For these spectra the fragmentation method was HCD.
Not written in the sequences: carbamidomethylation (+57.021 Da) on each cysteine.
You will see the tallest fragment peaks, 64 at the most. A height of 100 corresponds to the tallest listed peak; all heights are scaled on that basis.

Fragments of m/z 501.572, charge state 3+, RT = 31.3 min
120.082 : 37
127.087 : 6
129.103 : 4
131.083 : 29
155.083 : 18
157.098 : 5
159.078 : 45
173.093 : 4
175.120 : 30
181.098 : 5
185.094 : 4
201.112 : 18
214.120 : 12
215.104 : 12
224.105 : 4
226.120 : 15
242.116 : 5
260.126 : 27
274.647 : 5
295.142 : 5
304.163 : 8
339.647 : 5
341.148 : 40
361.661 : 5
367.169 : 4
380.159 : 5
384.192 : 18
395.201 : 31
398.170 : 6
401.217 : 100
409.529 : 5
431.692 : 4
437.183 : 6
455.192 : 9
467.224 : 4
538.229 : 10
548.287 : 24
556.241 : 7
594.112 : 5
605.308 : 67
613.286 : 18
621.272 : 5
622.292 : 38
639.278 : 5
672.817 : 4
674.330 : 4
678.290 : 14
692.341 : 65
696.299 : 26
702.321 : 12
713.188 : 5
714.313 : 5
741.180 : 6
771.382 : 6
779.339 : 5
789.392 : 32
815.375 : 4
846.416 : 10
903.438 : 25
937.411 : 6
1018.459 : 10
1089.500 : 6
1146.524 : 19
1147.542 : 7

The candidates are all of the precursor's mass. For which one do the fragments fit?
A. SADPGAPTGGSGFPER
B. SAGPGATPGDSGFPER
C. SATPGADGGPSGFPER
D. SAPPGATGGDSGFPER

C, SATPGADGGPSGFPER.

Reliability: 0.99
Peak identities: 175.120 is y1+, 304.163 is y2+, 401.217 is y3+, 201.112 is y3++, 548.287 is y4+, 274.647 is y4++, 605.308 is y5+, 692.341 is y6+, 789.392 is y7+, 395.201 is y7++, 846.416 is y8+, 903.438 is y9+, 1018.459 is y10+, 1089.500 is y11+, 1146.524 is y12+, 622.292 is y13++, 672.817 is y14++, 159.078 is b2+, 260.126 is b3+, 714.313 is b9+, 384.192 is y3-NH3+, 674.330 is y6-H2O+, 771.382 is y7-H2O+, 613.286 is y13-H2O++, 242.116 is b3-H2O+, 467.224 is b6-H2O+, 639.278 is b8-H2O+, 696.299 is b9-H2O+, 937.411 is b12-H2O+, 131.083 is a2+, 127.087 is PG-CO internal, 155.083 is PG internal, 157.098 is PS-CO internal, 173.093 is AT internal, 185.094 is PS internal, 226.120 is PGA internal, 341.148 is PGAD internal, 398.170 is PGADG internal, 455.192 is PGADGG internal, 120.082 is imm. F